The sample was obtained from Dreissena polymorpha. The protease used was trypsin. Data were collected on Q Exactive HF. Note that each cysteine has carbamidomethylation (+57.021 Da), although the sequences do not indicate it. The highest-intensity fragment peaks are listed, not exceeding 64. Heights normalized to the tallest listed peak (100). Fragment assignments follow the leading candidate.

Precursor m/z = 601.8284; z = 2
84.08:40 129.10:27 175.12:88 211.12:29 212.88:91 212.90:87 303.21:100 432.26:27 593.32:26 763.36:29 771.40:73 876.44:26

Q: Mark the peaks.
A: 303.21 (y2), 175.12 (y1), 771.40 (b7), 84.08 (K-NH3 immonium), 211.12 (b2-NH3), 763.36 (y6), 432.26 (y3), 593.32 (parent-NH3++), 876.44 (y7)

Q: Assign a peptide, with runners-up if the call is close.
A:
1. ARVITDDEKR [almost certain]

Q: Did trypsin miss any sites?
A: 2 skipped, after R2 and K9.